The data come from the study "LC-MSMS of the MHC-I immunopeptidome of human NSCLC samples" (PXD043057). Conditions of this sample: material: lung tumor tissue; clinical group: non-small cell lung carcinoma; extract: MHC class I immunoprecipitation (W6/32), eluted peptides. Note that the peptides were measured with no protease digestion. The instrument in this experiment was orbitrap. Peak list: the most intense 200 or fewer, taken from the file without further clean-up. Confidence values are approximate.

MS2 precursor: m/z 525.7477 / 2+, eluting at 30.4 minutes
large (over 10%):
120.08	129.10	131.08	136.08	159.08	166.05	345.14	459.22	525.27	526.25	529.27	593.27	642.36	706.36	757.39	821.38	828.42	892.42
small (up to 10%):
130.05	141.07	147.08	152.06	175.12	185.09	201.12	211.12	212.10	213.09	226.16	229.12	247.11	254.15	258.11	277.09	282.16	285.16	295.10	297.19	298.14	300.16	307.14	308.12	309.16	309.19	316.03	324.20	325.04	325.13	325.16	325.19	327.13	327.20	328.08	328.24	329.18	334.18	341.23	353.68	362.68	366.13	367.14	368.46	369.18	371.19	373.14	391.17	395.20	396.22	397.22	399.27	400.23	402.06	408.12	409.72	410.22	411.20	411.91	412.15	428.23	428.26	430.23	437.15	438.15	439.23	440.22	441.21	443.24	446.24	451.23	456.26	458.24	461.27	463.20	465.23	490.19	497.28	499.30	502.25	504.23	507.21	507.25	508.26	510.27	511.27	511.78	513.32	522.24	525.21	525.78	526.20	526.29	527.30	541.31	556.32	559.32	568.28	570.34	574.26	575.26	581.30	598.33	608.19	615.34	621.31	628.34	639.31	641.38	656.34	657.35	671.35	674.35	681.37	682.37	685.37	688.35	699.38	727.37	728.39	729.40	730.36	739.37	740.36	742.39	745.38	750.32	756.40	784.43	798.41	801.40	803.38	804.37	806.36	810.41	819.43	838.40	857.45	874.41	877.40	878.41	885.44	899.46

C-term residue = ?
Methionine, i.e. M.

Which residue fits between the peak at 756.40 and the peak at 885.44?
Delta = 129.04; match: glutamate (E) (residue mass 129.04).

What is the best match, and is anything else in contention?
SAADIARAEM[Oxidation]
Match probability: 99%

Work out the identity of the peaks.
a2 131.08
b2-H2O 141.07
b2 159.08
y1 166.05
int. DI-CO 201.12
b3-H2O 212.10
int. DI 229.12
int. AAD 258.11
y2-H2O 277.09
y2 295.10
int. ADI 300.16
b4-H2O 327.13
b7-H2O^2 334.18
int. IAR 341.23
b4 345.14
y6^2 353.68
y3 366.13
int. AADI 371.19
y7^2 411.20
int. ARAE 428.23
int. DIAR 456.26
y4-CH4SO 458.24
y4-H2O 504.23
y4 522.24
y5-CH4SO 529.27
y5-H2O 575.26
y5 593.27
y6-CH4SO 642.36
b7 685.37
y6-H2O 688.35
y6 706.36
b8-NH3 739.37
b8 756.40
y7-CH4SO 757.39
y7-H2O 803.38
y7-NH3 804.37
y7 821.38
y8-CH4SO 828.42
a9 857.45
y8-H2O 874.41
b9 885.44
y8 892.42
y9-CH4SO 899.46

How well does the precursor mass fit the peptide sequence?
The theoretical m/z is 525.7479, which gives an error of -0.3 ppm.